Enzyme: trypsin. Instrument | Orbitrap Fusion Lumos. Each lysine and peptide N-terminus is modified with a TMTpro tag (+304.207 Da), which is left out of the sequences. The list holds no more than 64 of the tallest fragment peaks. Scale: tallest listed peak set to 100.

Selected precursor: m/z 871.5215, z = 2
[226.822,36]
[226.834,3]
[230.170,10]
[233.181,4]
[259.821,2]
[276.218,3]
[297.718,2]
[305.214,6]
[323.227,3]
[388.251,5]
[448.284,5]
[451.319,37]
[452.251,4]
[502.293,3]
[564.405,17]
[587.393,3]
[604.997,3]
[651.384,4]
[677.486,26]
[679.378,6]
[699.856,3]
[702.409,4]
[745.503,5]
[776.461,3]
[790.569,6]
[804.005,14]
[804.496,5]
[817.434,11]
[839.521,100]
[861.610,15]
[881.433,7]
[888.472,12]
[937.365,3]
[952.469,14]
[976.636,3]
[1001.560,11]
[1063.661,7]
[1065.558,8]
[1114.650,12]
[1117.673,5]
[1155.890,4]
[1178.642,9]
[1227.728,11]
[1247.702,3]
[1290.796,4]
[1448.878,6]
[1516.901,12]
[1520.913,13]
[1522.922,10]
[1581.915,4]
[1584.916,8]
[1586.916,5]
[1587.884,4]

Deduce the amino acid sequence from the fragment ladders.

Precursor (2+) at m/z 871.5215: neutral mass 1741.028 Da.

y series, read from the C-terminus, starting from water plus a proton (19.018):
y1 451.319: +432.301 = K(+304.21)
y2 564.405: +113.086 = L/I
y3 677.486: +113.081 = L/I
y4 790.569: +113.083 = L/I
y5 861.610: +71.041 = A
y6 976.636: +115.026 = D
y7 1063.661: +87.025 = S
y9 1290.796: +227.135 = a gap consistent with A + R, or L/I + N, or Q + V
What is left from the last y ion to MH+: 451.24 = M(+15.99) with the terminal +304.21

Here is the b series, read from the N-terminus and starting from a proton (1.007):
b1 452.251: +451.244 = M(+15.99) with the terminal +304.21
b3 679.378: +227.127 = a gap consistent with A + R, or L/I + N, or Q + V
b5 881.433: +202.055 = a gap consistent with D + S
b6 952.469: +71.036 = A
b7 1065.558: +113.089 = L/I
b8 1178.642: +113.084 = L/I
Difference between MH+ less water and the last b ion: 545.38 = a gap consistent with K(+304.21) + L/I

Putting the steps together: M(+15.99)[gap 227.127]SDALLLK. This is not a full sequence. Each L may be isoleucine.

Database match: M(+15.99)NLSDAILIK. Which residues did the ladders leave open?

- NL: calculated 227.127, observed 227.127
The whole peptide comes to 1741.030 Da, against 1741.028 measured.

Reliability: 0.99
What each peak is: 305.214 [tag ion], 451.319 [y(1)], 452.251 [b(1)], 502.293 [b(2)-CH4SO], 564.405 [y(2)], 651.384 [a(3)], 677.486 [y(3)], 679.378 [b(3)], 702.409 [b(4)-CH4SO], 790.569 [y(4)], 817.434 [b(5)-CH4SO], 839.521 [precursor-CH4SO^2], 861.610 [y(5)], 881.433 [b(5)], 888.472 [b(6)-CH4SO], 952.469 [b(6)], 976.636 [y(6)], 1001.560 [b(7)-CH4SO], 1063.661 [y(7)], 1065.558 [b(7)], 1178.642 [b(8)], 1227.728 [b(9)-CH4SO], 1290.796 [y(9)]